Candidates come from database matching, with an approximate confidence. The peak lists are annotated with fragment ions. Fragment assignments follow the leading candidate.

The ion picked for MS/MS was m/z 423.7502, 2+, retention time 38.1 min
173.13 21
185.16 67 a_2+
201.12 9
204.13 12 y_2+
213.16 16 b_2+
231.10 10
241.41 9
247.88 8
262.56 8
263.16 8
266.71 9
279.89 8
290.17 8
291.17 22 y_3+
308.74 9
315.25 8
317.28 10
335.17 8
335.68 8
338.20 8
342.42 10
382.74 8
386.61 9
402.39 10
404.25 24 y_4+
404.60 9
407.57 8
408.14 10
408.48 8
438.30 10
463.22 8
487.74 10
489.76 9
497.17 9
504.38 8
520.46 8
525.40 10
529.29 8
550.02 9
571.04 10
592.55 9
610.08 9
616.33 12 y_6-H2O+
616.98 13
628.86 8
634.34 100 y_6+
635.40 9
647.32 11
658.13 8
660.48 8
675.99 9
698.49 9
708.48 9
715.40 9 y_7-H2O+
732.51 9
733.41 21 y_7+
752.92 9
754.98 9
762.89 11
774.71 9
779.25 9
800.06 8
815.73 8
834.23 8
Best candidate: IVTELSGK
Confidence: very high, 99%
Mods: none
Molecular formula: C37H67N9O13
Monoisotopic mass: 845.4858 Da
Explained intensity: 36%
Cleavages seen: 5 of 7
Residues the ladder does not order: T3-E4, G7-K8

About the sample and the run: Species: Chlamydomonas reinhardtii. Sample details: material: soluble secretome of mating gametes; extract: SDS-PAGE gel slice, tryptic digest. Proteins were subjected to digestion with trypsin. Data were collected on Orbitrap Fusion.